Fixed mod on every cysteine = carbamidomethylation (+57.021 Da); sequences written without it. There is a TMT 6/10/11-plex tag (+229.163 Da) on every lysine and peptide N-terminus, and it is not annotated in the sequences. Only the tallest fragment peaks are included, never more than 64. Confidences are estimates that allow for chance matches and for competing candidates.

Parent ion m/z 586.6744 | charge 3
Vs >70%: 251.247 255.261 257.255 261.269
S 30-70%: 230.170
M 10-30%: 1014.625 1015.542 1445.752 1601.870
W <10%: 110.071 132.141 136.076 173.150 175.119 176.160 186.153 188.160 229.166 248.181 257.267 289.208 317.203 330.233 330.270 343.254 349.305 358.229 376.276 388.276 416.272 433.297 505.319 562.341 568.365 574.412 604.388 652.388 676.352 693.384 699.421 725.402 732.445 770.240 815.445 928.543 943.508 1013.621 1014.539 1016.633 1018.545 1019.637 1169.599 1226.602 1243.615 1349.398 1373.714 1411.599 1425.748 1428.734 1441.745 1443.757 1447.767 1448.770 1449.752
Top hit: SVMEKYEGK [strong, 90%]
Mods: only the fixed ones; Elemental formula: C70[13C]12H135N14[15N]3O22S; Error: +0.7 ppm; Matched intensity: 14%; Backbone bonds with an ion: 7 of 8; Neutral mass: 1757.001 Da; Order not shown by the fragments: M3-E4
Explained peaks: 136.076 immonium Y; 230.170 intact tag; 289.208 a1; 317.203 b1; 376.276 y1; 388.276 a2; 416.272 b2; 433.297 y2; 562.341 y3; 676.352 b4; 725.402 y4

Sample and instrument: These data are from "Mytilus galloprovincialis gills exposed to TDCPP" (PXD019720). The sample material stems from Mytilus galloprovincialis. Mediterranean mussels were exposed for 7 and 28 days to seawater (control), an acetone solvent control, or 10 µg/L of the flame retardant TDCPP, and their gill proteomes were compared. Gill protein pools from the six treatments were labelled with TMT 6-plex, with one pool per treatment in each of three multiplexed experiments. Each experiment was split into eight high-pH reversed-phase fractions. Recorded for this sample: run type: fraction series; material: gills; mixed conditions: control, solvent control (acetone) and TDCPP 10 µg/L at 7 and 28 days; extract: high pH reversed-phase peptide fraction; fraction: fraction 5. The digesting enzyme was trypsin. Run on LTQ Orbitrap Elite.